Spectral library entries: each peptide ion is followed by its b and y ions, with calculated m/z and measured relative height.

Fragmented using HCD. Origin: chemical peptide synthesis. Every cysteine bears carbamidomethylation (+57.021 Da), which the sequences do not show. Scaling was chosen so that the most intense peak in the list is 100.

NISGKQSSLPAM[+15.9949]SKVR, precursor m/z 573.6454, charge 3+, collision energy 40
175.119	38	y1
228.134	50	b2
274.187	12	y2
315.166	10	b3
318.679	12	y5^2
354.197	14	y6^2
372.188	5	b4
402.282	17	y3
402.723	81	y7^2
489.314	57	y4
500.283	5	b5
610.327	10	y11^2
628.341	10	b6
636.350	31	y5
707.387	40	y6
715.373	7	b7
746.401	5	y14^2
802.405	14	b8
804.440	100	y7
915.489	5	b9
917.524	7	y8
1004.556	7	y9
1091.588	12	y10
1219.646	5	y11

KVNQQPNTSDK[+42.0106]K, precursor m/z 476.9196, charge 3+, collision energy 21
147.113	3	y1
228.171	5	b2
235.640	5	b4^2
299.669	22	b5^2
310.666	9	y5^2
317.218	19	y2
342.214	6	b3
348.195	4	b6^2
405.217	10	b7^2
416.214	100	y7^2
432.245	13	y3
455.741	24	b8^2
470.272	17	b4
480.243	6	y8^2
519.277	45	y4
544.273	2	y9^2
598.331	77	b5
601.294	4	y10^2
620.325	52	y5
734.368	13	y6
809.426	11	b7
831.421	35	y7

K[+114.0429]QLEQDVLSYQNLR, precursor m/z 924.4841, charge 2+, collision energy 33
175.119	17	y1
288.203	10	y2
371.204	32	b2
402.246	12	y3
484.288	37	b3
530.305	19	y4
613.330	13	b4
693.368	19	y5
741.389	5	b5
780.400	63	y6
856.416	10	b6
893.484	73	y7
955.484	9	b7
992.552	45	y8
1068.568	6	b8
1107.579	60	y9
1235.638	65	y10
1364.680	65	y11
1477.765	100	y12

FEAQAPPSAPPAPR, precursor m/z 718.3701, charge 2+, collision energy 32
272.172	3	y2
277.118	24	b2
348.155	13	b3
396.722	7	y8^2
440.262	2	y4
445.248	51	y9^2
476.214	6	b4
537.314	21	y5
547.251	8	b5
608.352	3	y6
695.383	4	y7
792.436	16	y8
889.489	100	y9
960.526	20	y10
1088.585	3	y11
1159.622	4	y12

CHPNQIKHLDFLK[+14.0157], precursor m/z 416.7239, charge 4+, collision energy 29
161.128	40	y1
255.100	6	b4^2
274.213	27	y2
298.097	100	b2
319.129	3	b5^2
325.200	6	y5^2
339.168	5	b8^3
343.215	2	y8^3
393.729	55	y6^2
395.150	6	b3
415.205	11	b10^3
421.281	78	y3
456.266	68	y11^3
457.777	17	y7^2
501.953	8	y12^3
508.248	7	b8^2
509.193	15	b4
514.319	12	y8^2
536.308	70	y4
578.348	4	y9^2
622.304	5	b10^2
635.369	25	y10^2
637.251	10	b5
649.392	48	y5
683.896	8	y11^2
750.335	2	b6
786.451	40	y6
878.430	5	b7
914.546	9	y7
1027.630	2	y8

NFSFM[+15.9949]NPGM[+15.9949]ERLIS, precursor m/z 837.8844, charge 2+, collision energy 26
262.119	9	b2
349.151	29	b3
488.319	8	y4
590.278	9	y10^2
643.254	19	b5
672.279	14	b11^2
707.329	22	y12^2
728.821	30	b12^2
757.297	17	b6
785.363	38	b13^2
821.419	9	y7
918.471	100	y8
1032.514	59	y9
1179.550	35	y10
1326.618	19	y11
1413.650	13	y12

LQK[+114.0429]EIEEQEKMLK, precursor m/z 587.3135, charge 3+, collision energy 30
147.113	52	y1
242.150	41	b2
260.197	17	y2
391.237	10	y3
453.242	13	y7^2
484.288	8	b3
517.763	10	y8^2
519.332	14	y4
574.305	17	y9^2
613.330	17	b4
638.826	21	y10^2
648.375	14	y5
750.872	14	b11^2
759.895	100	y11^2
776.433	13	y6
823.925	21	y12^2
905.476	22	y7
1034.519	24	y8

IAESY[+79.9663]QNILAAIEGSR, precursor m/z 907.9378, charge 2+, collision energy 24
175.119	6	y1
185.128	11	b2
262.151	4	y2
314.171	11	b3
319.172	28	y3
401.203	5	b4
448.215	53	y4
561.299	43	y5
632.336	63	y6
644.233	9	b5
703.373	75	y7
751.356	16	y13^2
772.291	10	b6
815.877	27	y14^2
816.457	100	y8
851.396	14	y15^2
886.334	17	b7
929.541	18	y9
999.418	47	b8
1043.584	31	y10
1112.502	24	b9
1171.643	29	y11
1183.539	24	b10
1254.577	20	b11
1367.661	13	b12
1414.673	10	y12
1496.703	5	b13
1501.705	14	y13

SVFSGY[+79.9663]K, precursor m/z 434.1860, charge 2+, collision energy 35
147.113	36	y1
187.108	38	b2
390.142	45	y2
447.164	78	y3
534.196	100	y4
681.264	59	y5

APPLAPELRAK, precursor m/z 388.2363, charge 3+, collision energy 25
169.097	22	b2
244.171	7	y4^2
357.219	14	y6^2
379.234	4	b4
392.737	13	y7^2
449.279	4	y8^2
450.271	2	b5
487.335	7	y4
497.806	100	y9^2
546.332	13	y10^2
547.324	1	b6
616.378	3	y5
713.430	50	y6
784.468	34	y7
897.552	8	y8

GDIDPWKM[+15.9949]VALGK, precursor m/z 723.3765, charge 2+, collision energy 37
147.113	33	y1
173.056	15	b2
204.134	100	y2
286.140	16	b3
317.218	37	y3
388.255	23	y4
401.167	14	b4
474.770	8	y8^2
480.218	9	b8^2
487.324	13	y5
498.219	9	b5
523.297	41	y9^2
565.271	2	b10^2
580.810	4	y10^2
634.359	15	y6
637.352	2	y11^2
684.299	9	b6
762.454	19	y7
812.394	9	b7
948.534	10	y8
959.429	14	b8
1045.586	14	y9
1058.498	6	b9
1129.535	4	b10
1160.613	2	y10